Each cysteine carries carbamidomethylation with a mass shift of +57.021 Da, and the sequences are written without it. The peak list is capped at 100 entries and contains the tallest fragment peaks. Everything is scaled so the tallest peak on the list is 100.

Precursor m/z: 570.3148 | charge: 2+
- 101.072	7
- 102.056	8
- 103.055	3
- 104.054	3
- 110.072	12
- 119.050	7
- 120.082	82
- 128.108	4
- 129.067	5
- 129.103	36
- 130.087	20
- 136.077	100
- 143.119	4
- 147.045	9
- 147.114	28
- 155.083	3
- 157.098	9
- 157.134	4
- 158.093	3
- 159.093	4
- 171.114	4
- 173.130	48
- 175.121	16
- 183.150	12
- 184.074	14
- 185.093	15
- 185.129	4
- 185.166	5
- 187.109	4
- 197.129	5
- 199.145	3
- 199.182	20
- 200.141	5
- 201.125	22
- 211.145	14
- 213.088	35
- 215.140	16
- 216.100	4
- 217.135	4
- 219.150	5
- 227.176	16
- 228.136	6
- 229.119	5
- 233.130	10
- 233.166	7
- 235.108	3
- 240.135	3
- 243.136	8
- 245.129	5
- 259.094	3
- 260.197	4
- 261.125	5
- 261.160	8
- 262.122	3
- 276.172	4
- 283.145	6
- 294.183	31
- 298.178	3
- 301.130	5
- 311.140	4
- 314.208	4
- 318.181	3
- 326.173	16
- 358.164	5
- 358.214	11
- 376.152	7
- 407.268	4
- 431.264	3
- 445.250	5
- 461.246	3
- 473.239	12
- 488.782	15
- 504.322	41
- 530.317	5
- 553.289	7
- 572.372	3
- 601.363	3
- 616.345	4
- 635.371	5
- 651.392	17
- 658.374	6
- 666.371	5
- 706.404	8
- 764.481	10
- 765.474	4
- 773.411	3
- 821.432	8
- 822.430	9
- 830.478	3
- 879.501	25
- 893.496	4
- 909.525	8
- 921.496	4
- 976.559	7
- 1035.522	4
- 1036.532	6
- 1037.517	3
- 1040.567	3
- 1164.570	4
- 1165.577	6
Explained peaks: {"F immonium": 120.082, "y1-H2O": 129.103, "y1-NH3": 130.087, "Y immonium": 136.077, "y1": 147.114, "a2": 233.130, "b2": 261.125, "y2-H2O": 276.172, "y2": 294.183, "int PDI": 326.173, "int IFP": 358.214, "b3": 376.152, "y3": 407.268, "int PDIF": 473.239, "y8^2": 488.782, "y4": 504.322, "y5": 651.392, "y6": 764.481, "y7": 879.501, "y8": 976.559}
Proposed sequence: YPDIFPIFK, 99%
Mods: none; Chemical formula: C59H82N10O13; Precursor mass error: +7.7 ppm; Matched intensity: 46%; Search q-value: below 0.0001; Protein match: Metalloendopeptidase (PRD1, Q5A2A7); Organism: Candida albicans; Measured neutral mass: 1138.615 Da; Stretches of unproven order: none

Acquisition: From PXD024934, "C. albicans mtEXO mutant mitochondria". The sample was obtained from Candida albicans. Conditions of this sample: material: isolated mitochondria; extract: FASP trypsin digest. The digestion used trypsin. Precursors were fragmented using HCD; instrument: LTQ Orbitrap Elite.